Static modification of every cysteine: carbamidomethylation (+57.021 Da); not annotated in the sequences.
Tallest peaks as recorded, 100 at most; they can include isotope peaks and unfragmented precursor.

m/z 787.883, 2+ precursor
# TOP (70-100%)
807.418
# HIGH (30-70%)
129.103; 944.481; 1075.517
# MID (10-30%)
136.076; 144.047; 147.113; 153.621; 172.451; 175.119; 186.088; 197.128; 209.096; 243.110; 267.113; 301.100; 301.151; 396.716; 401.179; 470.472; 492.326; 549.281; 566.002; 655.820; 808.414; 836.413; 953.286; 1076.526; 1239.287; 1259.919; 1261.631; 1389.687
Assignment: NAGASVMHPFGSIMR
Posterior probability: 99%
Modifications: none | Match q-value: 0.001 | Order taken from the database: N1-A2, P9-M14
Matched peaks: 175.119: y1, 186.088: b2, 243.110: b3, 401.179: b5, 807.418: y7, 808.414: y7 M+1, 944.481: y8, 1075.517: y9, 1076.526: y9 M+1, 1261.631: y11, 1389.687: y13

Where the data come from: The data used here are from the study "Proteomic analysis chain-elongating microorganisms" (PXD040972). Digestion was done with trypsin. Instrument and fragmentation method: Q Exactive, HCD.